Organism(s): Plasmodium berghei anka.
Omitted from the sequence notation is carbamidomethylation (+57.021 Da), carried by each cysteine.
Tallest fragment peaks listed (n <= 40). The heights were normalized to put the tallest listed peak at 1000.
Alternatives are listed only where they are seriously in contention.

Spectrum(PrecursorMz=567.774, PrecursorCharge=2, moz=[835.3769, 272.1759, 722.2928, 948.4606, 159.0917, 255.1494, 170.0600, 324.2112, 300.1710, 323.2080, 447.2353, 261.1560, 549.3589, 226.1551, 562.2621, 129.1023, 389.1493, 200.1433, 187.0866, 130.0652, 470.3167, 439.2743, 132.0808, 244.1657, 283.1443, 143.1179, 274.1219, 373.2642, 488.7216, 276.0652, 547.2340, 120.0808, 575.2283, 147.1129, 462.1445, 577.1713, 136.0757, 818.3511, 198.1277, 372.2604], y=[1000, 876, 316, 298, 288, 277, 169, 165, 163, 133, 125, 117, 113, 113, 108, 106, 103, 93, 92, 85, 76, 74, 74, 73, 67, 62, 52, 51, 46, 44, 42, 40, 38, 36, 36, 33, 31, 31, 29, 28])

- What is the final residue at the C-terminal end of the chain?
  K, lysine.

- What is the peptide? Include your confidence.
  WIICDWNK
Reliability: 99%
Other possibilities: none found

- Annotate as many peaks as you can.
  - y1, 147.1129
- y2, 261.1560
- y3, 447.2353
- y4, 562.2621
- y5, 722.2928
- y6, 835.3769
- y7, 948.4606
- b2, 300.1710
- y1-18, 129.1023
- y6-17, 818.3511
- a2, 272.1759
- internal-IC, 274.1219
- internal-CD, 276.0652
- internal-ICD, 389.1493
- internal-CDW, 462.1445
- internal-ICDW, 575.2283
- imm. W, 159.0917

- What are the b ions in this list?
  b2.

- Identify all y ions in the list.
  y1, y2, y3, y4, y5, y6 and y7.

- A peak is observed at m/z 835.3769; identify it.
  The ion at m/z 835.3769 is y6, corresponding to the last 6 residues (ICDWNK), charge 1+.